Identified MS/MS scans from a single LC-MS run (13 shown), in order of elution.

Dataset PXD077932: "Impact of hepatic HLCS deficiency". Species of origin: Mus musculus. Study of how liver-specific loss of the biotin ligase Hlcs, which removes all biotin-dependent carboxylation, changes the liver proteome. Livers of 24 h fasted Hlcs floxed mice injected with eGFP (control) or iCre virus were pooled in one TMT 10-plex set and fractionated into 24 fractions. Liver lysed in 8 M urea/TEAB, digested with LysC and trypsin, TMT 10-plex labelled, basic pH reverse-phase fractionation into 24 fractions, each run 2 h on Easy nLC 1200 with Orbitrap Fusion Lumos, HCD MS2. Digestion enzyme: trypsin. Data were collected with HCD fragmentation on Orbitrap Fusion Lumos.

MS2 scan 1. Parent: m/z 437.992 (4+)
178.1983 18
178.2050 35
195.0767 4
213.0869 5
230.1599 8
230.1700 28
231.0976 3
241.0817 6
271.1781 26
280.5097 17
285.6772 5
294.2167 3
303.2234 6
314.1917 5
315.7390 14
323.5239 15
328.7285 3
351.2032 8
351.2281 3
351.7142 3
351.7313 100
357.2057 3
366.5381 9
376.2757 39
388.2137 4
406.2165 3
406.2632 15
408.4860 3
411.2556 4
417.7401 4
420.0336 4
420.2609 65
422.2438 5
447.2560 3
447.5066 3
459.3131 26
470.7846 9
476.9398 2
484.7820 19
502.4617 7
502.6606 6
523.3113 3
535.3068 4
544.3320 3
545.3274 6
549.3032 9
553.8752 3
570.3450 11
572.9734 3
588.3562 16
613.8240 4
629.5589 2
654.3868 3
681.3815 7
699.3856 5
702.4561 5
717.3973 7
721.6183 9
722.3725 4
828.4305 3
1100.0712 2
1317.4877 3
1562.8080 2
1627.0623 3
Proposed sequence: [TMT6plex]-K[TMT6plex]N[Deamidated]HEEEM[Oxidation]K[TMT6plex]
Certainty: very high, 99%
Other possibilities: nothing close
Measured neutral mass: 1747.939 Da
Peaks accounted for:
230.1700	intact tag
280.5097	b3^3
294.2167	b1^2
323.5239	b4^3
351.7313	b2^2
366.5381	b5^3
376.2757	y1
411.2556	b3-18^2
420.2609	b3^2
459.3131	y2-64
484.7820	b4^2
523.3113	y2
549.3032	b5^2
588.3562	y3-64
613.8240	b6^2
702.4561	b2
717.3973	y4-64

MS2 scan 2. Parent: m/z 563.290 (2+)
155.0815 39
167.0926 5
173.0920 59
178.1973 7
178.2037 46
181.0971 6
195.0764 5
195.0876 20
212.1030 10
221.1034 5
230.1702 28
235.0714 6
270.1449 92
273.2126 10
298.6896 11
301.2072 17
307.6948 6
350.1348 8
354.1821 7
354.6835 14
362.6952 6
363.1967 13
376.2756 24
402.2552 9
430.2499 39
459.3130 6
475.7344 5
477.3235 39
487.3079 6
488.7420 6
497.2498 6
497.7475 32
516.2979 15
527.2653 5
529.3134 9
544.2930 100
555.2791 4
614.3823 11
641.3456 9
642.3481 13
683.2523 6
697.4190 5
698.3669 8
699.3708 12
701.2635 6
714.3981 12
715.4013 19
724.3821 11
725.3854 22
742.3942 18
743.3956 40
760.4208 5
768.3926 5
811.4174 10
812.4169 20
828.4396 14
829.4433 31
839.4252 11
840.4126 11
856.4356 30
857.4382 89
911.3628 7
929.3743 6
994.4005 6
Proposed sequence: [TMT6plex]-AENPTNPGP
Certainty: very high, 99%
Other possibilities: nothing close
Measured neutral mass: 1124.565 Da
Peaks accounted for:
155.0815	y2-18
173.0920	y2
230.1702	intact tag
270.1449	y3
273.2126	a1
301.2072	b1
402.2552	a2
430.2499	b2
516.2979	a3
527.2653	b3-17
544.2930	b3
641.3456	b4
714.3981	a5
724.3821	b5-18
742.3942	b5
828.4396	a6
856.4356	b6

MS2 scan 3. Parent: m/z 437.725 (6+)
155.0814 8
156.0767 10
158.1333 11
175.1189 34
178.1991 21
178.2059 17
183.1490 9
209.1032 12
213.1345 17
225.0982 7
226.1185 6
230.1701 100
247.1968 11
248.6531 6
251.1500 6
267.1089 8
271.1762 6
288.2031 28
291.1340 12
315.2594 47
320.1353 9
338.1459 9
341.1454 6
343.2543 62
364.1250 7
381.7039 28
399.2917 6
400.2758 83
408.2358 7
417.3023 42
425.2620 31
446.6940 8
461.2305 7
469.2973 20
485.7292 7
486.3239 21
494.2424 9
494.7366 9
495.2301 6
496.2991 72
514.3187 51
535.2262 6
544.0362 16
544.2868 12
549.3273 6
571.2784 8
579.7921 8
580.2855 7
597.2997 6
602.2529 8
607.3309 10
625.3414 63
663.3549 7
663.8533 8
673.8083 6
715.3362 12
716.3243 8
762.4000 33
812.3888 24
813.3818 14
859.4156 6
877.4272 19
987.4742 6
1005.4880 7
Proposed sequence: [TMT6plex]-IGNPLDRDTNHGPQN[Deamidated]HEAHLR
Certainty: high, 90%
Other possibilities: nothing close
Taxon: Mus musculus
Measured neutral mass: 2620.306 Da
Peaks accounted for:
155.0814	internal GP
175.1189	y1
209.1032	internal AH
213.1345	y3^2
226.1185	internal PQ
230.1701	intact tag
248.6531	y4^2
251.1500	internal HL
267.1089	internal HE
271.1762	y2-17
288.2031	y2
315.2594	a1
320.1353	internal HEA-18
338.1459	internal HEA
341.1454	internal PQN[Deamidated]
343.2543	b1
381.7039	y6^2
400.2758	b2
408.2358	y3-17
425.2620	y3
486.3239	a3
494.2424	y8-18^2
494.7366	y8-17^2
496.2991	y4
514.3187	b3
571.2784	y10-18^2
580.2855	y10^2
597.2997	internal PLDRD
607.3309	y5-18
625.3414	y5
663.3549	b10^2
663.8533	b10^2 isotope
762.4000	y6
859.4156	y7-18
877.4272	y7
987.4742	y8-18
1005.4880	y8

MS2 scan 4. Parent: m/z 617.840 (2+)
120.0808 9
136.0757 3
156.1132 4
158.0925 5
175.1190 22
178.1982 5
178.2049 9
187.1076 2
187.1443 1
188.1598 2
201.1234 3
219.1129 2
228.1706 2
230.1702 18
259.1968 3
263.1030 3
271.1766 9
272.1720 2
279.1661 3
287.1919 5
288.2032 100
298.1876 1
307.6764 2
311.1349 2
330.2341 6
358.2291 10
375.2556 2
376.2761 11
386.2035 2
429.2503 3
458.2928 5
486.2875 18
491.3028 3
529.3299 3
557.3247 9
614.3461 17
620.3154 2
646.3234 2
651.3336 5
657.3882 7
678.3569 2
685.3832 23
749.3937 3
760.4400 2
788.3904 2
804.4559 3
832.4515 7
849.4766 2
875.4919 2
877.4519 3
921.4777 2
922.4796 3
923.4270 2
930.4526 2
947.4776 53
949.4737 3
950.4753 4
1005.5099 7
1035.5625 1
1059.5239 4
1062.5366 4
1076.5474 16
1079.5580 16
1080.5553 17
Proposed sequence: [TMT6plex]-GAQAGAFDLR
Certainty: very high, 99%
Other possibilities: nothing close
Taxon: Mus musculus
Measured neutral mass: 1233.665 Da
Peaks accounted for:
120.0808	F immonium
158.0925	y1-17
175.1190	y1
219.1129	internal AF
230.1702	intact tag
259.1968	a1
263.1030	internal FD
271.1766	y2-17
287.1919	b1
288.2032	y2
330.2341	a2
358.2291	b2
386.2035	y3-17
458.2928	a3
486.2875	b3
529.3299	a4
557.3247	b4
614.3461	b5
657.3882	a6
678.3569	y6
685.3832	b6
749.3937	y7
804.4559	a7
832.4515	b7
877.4519	y8
930.4526	b8-17
947.4776	b8

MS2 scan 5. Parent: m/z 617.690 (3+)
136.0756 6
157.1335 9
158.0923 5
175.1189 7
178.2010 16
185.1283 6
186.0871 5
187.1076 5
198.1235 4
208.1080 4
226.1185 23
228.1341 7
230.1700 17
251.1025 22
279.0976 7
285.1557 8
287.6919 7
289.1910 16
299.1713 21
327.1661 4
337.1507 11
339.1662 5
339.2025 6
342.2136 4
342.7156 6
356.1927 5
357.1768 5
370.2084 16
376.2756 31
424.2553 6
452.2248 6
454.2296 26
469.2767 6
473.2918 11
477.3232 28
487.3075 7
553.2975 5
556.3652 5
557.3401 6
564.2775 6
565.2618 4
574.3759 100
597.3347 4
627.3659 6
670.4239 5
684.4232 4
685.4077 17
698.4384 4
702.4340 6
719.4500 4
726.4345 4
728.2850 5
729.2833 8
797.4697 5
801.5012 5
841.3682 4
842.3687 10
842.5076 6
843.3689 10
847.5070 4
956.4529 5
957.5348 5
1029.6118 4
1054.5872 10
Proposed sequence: DK[TMT6plex]PGVAPDTALLTPAR
Certainty: high, 90%
Other possibilities: nothing close
Taxon: Mus musculus
Measured neutral mass: 1850.048 Da
Peaks accounted for:
158.0923	y1-17
175.1189	y1
230.1700	intact tag
473.2918	b2
557.3401	y5
627.3659	b4
670.4239	y6
698.4384	a5
726.4345	b5
797.4697	b6
842.5076	y8
957.5348	y9
1054.5872	y10

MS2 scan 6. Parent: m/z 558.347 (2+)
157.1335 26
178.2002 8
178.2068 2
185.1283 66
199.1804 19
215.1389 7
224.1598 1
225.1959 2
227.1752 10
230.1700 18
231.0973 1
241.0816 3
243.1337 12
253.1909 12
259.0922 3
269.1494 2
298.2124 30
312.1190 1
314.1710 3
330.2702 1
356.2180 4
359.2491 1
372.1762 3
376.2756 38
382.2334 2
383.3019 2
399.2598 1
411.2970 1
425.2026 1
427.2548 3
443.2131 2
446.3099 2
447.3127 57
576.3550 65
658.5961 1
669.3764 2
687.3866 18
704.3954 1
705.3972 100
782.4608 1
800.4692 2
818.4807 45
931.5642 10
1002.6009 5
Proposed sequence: IALLEEAK[TMT6plex]
Certainty: very high, 99%
Other possibilities: nothing close
Measured neutral mass: 1114.679 Da
Peaks accounted for:
157.1335	a2
185.1283	b2
199.1804	internal LL-28
215.1389	internal LE-28
227.1752	internal LL
230.1700	intact tag
231.0973	internal EE-28
241.0816	internal EE-18
243.1337	internal LE
259.0922	internal EE
298.2124	b3
356.2180	internal LLE
359.2491	y1-17
372.1762	internal LEE
376.2756	y1
383.3019	a4
411.2970	b4
427.2548	internal ALLE
443.2131	internal LEEA
447.3127	y2
576.3550	y3
669.3764	b6
687.3866	y4-18
705.3972	y4
800.4692	y5-18
818.4807	y5
931.5642	y6
1002.6009	y7

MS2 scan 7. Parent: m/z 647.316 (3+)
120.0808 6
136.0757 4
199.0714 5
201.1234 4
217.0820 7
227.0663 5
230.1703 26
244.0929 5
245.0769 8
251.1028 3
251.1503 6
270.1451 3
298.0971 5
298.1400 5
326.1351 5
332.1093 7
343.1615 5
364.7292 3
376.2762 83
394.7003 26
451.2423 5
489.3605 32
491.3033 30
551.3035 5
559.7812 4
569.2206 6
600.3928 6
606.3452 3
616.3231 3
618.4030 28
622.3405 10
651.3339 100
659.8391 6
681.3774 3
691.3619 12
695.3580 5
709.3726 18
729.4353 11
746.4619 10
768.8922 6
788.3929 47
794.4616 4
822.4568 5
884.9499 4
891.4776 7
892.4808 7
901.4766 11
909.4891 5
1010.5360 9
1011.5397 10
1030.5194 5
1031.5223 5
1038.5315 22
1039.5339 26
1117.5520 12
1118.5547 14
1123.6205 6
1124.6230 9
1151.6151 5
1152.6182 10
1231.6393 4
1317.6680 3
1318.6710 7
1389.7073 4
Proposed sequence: EDVQDYSEDLQEIK[TMT6plex]
Certainty: high, 90%
Other possibilities: nothing close
Taxon: Mus musculus
Measured neutral mass: 1938.926 Da
Peaks accounted for:
136.0757	Y immonium
217.0820	a2
227.0663	b2-18
230.1703	intact tag
245.0769	b2
326.1351	b3-18
332.1093	internal SED
343.1615	internal DVQ
364.7292	y4-18^2
376.2762	y1
489.3605	y2
569.2206	b5-18
600.3928	y3-18
618.4030	y3
729.4353	y4-17
746.4619	y4

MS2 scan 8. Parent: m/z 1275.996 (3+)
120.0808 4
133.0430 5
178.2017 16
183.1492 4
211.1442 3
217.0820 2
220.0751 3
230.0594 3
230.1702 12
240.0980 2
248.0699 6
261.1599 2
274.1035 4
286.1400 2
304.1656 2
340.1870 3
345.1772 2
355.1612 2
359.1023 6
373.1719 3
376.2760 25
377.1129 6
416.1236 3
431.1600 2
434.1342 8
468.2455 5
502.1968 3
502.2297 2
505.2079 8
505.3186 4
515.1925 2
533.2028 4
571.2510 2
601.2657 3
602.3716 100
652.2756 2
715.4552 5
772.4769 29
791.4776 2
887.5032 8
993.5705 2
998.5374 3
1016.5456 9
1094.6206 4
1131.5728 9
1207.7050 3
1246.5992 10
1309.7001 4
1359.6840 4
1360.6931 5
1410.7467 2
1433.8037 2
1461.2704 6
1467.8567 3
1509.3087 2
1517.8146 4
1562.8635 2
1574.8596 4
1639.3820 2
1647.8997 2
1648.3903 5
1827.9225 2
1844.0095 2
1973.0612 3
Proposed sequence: C[Carbamidomethyl]SEGVFLLTTTPRPVIVEPLEQLDDEDGLPEK[TMT6plex]
Certainty: high, 90%
Other possibilities: nothing close
Taxon: Mus musculus
Measured neutral mass: 3824.966 Da
Peaks accounted for:
120.0808	F immonium
133.0430	a1
183.1492	internal PL-28
211.1442	internal PL
217.0820	internal SE
220.0751	a2
230.0594	b2-18
230.1702	intact tag
248.0699	b2
261.1599	internal FL
274.1035	internal SEG
286.1400	internal EGV
304.1656	internal GVF
340.1870	internal EPL
359.1023	b3-18
373.1719	internal SEGV
376.2760	y1
377.1129	b3
416.1236	b4-18
434.1342	b4
468.2455	internal PLEQ
505.2079	a5
505.3186	y2
515.1925	b5-18
533.2028	b5
602.3716	y3
715.4552	y4
772.4769	y5
887.5032	y6
998.5374	y7-18
1016.5456	y7
1131.5728	y8
1246.5992	y9
1359.6840	y10
1360.6931	y10 isotope

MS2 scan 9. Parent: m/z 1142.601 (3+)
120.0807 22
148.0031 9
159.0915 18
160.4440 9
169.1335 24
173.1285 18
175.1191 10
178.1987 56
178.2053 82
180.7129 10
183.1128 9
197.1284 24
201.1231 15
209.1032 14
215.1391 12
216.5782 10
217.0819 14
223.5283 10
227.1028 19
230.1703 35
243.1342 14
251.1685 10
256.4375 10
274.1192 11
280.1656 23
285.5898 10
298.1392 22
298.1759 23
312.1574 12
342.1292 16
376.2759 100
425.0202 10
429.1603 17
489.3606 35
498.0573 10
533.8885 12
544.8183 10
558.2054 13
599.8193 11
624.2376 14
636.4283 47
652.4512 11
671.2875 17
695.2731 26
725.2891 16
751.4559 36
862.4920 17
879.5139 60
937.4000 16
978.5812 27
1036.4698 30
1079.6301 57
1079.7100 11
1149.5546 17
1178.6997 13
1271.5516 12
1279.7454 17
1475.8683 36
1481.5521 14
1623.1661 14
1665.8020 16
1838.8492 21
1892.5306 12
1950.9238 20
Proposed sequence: LESEETIVLEAHDAQGDIPVTVTVQDFLK[TMT6plex]
Certainty: high, 90%
Other possibilities: nothing close
Taxon: Mus musculus
Measured neutral mass: 3424.781 Da
Peaks accounted for:
120.0807	F immonium
169.1335	internal PV-28
173.1285	internal VT-28
183.1128	internal VT-18
197.1284	internal PV
201.1231	internal VT
209.1032	internal AH
215.1391	a2
217.0819	internal ES
230.1703	intact tag
243.1342	b2
280.1656	internal PVT-18
298.1759	internal PVT
312.1574	b3-18
376.2759	y1
489.3606	y2
636.4283	y3
671.2875	b6-18
751.4559	y4
862.4920	y5-17
879.5139	y5
978.5812	y6
1079.6301	y7
1178.6997	y8
1279.7454	y9
1475.8683	y11
1665.8020	b15
1950.9238	b18

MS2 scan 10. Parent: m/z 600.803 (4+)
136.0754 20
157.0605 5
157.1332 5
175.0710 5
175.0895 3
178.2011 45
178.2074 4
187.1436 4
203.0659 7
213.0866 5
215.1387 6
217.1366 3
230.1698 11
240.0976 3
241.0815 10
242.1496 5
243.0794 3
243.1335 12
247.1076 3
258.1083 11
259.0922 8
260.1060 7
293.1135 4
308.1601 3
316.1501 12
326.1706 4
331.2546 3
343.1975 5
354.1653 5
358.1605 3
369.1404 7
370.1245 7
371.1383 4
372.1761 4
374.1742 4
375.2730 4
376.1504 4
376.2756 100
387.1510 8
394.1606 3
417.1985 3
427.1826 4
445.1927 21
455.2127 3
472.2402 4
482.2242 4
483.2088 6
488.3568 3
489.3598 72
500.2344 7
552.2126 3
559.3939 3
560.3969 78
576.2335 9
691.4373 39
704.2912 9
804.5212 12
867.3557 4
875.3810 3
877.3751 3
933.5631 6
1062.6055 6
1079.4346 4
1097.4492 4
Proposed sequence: SDLEMQYETLQEELMALK[TMT6plex]
Certainty: very high, 99%
Other possibilities: nothing close
Taxon: Homo sapiens
Measured neutral mass: 2399.183 Da
Peaks accounted for:
136.0754	Y immonium
175.0710	a2
187.1436	internal TL-28
203.0659	b2
215.1387	internal TL
230.1698	intact tag
240.0976	internal QE-18
241.0815	internal EE-18
242.1496	internal LQ
243.1335	internal LE
258.1083	internal QE
259.0922	internal EE
260.1060	internal MQ
293.1135	internal YE
316.1501	b3
343.1975	internal TLQ
354.1653	internal EEL-18
358.1605	internal DLE
369.1404	internal QEE-18
372.1761	internal EEL
374.1742	internal LEM
376.1504	internal YET-18
376.2756	y1
387.1510	internal QEE
394.1606	internal YET
417.1985	a4
427.1826	b4-18
445.1927	b4
472.2402	internal ETLQ
489.3598	y2
500.2344	internal LQEE
552.2126	internal EMQY
560.3969	y3
576.2335	b5
691.4373	y4
704.2912	b6
804.5212	y5
867.3557	b7
933.5631	y6
1062.6055	y7
1079.4346	b9-18
1097.4492	b9

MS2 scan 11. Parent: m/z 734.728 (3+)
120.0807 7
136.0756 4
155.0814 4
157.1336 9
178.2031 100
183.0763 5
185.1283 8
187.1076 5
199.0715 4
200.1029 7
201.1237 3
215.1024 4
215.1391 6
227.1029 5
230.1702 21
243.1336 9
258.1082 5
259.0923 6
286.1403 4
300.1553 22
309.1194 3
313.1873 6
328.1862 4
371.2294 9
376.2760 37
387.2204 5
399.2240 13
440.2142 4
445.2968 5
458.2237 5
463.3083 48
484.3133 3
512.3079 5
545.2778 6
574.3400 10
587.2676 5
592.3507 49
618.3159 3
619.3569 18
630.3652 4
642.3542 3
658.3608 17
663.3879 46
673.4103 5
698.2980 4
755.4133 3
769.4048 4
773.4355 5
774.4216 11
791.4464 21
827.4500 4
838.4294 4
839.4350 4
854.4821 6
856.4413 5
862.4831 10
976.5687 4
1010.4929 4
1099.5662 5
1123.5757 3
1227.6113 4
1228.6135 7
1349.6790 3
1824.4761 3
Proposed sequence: LADVLEQSLEELAQAESK[TMT6plex]
Certainty: very high, 99%
Other possibilities: nothing close
Taxon: Mus musculus
Measured neutral mass: 2201.162 Da
Peaks accounted for:
157.1336	a2
185.1283	b2
187.1076	internal DV-28
200.1029	internal AQ
201.1237	internal SL
215.1024	internal DV
215.1391	internal LE-28
230.1702	intact tag
243.1336	internal LE
258.1082	internal EQ
259.0923	internal EE
286.1403	internal ADV
300.1553	b3
313.1873	internal LAQ
328.1862	internal DVL
371.2294	a4
376.2760	y1
387.2204	y5-18^2
399.2240	b4
445.2968	y2-18
458.2237	internal LEQS
463.3083	y2
484.3133	a5
512.3079	b5
574.3400	y3-18
592.3507	y3
663.3879	y4
769.4048	b7
773.4355	y5-18
774.4216	y5-17
791.4464	y5
838.4294	b8-18
839.4350	b8-18 isotope
856.4413	b8
862.4831	y6
1227.6113	b11

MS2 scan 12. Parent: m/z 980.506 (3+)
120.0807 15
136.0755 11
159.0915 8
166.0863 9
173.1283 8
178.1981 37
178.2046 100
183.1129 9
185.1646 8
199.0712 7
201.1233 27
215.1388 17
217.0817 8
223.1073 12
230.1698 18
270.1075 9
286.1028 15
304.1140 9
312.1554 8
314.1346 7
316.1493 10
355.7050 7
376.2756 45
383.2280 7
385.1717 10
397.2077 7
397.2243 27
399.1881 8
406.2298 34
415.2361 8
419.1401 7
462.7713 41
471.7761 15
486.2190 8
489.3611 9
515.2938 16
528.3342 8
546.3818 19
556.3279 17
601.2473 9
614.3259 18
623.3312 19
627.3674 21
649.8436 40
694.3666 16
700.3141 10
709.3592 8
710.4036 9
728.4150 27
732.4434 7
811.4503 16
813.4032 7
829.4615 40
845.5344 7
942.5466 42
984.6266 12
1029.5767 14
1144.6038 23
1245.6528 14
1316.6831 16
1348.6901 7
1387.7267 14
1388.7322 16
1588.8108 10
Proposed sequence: [TMT6plex]-TGPAATTLSDTAAAESLVDSSEVTVIGF
Certainty: high, 90%
Other possibilities: nothing close
Taxon: Mus musculus
Measured neutral mass: 2938.496 Da
Peaks accounted for:
120.0807	F immonium
166.0863	y1
223.1073	y2
230.1698	intact tag
286.1028	internal SDT-18
304.1140	internal SDT
316.1493	internal LSD
419.1401	internal DSSE
528.3342	a4
556.3279	b4
627.3674	b5
710.4036	b6-18
728.4150	b6
811.4503	b7-18
829.4615	b7
942.5466	b8
1029.5767	b9
1144.6038	b10
1245.6528	b11
1316.6831	b12
1387.7267	b13
1388.7322	b13 isotope

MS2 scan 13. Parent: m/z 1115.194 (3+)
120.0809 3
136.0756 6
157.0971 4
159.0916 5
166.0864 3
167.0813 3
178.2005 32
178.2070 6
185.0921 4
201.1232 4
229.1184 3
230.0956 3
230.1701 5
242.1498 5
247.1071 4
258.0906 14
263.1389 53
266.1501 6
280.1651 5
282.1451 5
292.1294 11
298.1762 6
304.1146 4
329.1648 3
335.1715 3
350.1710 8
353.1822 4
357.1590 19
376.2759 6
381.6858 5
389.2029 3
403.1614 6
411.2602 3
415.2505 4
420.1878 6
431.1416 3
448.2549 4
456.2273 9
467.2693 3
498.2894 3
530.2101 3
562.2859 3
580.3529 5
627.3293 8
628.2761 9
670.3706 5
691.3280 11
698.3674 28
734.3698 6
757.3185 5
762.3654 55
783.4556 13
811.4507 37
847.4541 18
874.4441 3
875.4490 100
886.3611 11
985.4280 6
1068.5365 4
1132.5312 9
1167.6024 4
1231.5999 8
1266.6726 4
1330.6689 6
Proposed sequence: [TMT6plex]-GQM[Oxidation]EAIPC[Carbamidomethyl]VVGDEEVWTSDIQYQLSPF
Certainty: high, 90%
Other possibilities: nothing close
Taxon: Mus musculus
Measured neutral mass: 3342.560 Da
Peaks accounted for:
120.0809	F immonium
136.0756	Y immonium
157.0971	internal VG
159.0916	W immonium
166.0864	y1
167.0813	internal SP-18
185.0921	internal SP
201.1232	internal LS
229.1184	internal EV
230.0956	internal PC[Carbamidomethyl]-28
230.1701	intact tag
242.1498	internal IQ
258.0906	internal PC[Carbamidomethyl]
263.1389	y2
280.1651	internal LSP-18
292.1294	internal QY
298.1762	internal LSP
304.1146	internal TSD
350.1710	y3
357.1590	internal PC[Carbamidomethyl]V
415.2505	b2
420.1878	internal QYQ
431.1416	internal GDEE
456.2273	internal PC[Carbamidomethyl]VV
498.2894	b3-64
562.2859	b3
627.3293	b4-64
628.2761	internal PC[Carbamidomethyl]VVGD
691.3280	b4
698.3674	b5-64
734.3698	a5
762.3654	b5
811.4507	b6-64
847.4541	a6
875.4490	b6
1068.5365	b8-64
1132.5312	b8
1167.6024	b9-64
1231.5999	b9
1266.6726	b10-64
1330.6689	b10